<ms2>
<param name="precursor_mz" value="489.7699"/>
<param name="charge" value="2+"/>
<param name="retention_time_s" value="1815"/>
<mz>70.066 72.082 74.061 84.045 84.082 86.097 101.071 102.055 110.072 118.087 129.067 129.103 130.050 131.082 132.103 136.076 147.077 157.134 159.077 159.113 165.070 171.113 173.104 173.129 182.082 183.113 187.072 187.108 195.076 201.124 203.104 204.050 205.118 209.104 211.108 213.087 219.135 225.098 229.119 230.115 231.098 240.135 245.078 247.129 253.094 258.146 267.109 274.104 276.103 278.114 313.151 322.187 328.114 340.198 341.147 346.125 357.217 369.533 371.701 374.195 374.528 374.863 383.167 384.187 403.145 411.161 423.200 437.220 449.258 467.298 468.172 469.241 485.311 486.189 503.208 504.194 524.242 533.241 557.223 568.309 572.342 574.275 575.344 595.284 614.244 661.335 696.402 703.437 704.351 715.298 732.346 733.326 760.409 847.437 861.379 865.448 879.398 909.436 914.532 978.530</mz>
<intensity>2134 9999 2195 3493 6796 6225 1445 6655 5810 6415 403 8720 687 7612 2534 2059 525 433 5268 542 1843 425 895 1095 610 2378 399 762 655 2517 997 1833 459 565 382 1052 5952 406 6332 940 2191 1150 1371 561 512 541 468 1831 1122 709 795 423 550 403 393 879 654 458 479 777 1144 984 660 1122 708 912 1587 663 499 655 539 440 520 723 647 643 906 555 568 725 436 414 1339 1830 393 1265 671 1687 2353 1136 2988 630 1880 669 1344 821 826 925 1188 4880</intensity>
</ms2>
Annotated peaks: y1 +L 132.103, y2 +S 219.135, y5 +EKV 575.344, y6 +K 703.437, b2 +M(ox)Q 276.103, b4 +KE 533.241, b5 +K 661.335, b6 +V 760.409, b7 +S 847.437, y2-H2O 201.124, b3-CH4SO 340.198, b4-CH4SO 469.241, b6-CH4SO 696.402, b6-H2O(2+) 371.701, parent 978.530, int(EKV) 357.217, int(KEKV) 485.311, imm(V) 72.082, imm(E-H2O) 84.045, imm(K-NH3) 84.082, imm(L/I) 86.097, imm(Q) 101.071, imm(E) 102.055
Call: M(ox)QKEKVSL, near certain
Modifications: oxidation on M1
Calculated monoisotopic mass: 977.5216 Da
Intensity explained: 37%
Bond coverage: 6 of 7
Protein's organism: Homo sapiens
Probably mixed in: SADHLAHEV (2+, m/z 489.74): y1 118.087, b2 159.077, y2 247.129, b3 274.104, y3 384.187, b4 411.161, y5 568.309, b6 595.284, b7 732.346

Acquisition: The analysed material came from Homo sapiens. Sample details: extract: MHC class I immunoprecipitated peptides. The peptides went into the measurement without being digested by a protease. The instrument used was orbitrap.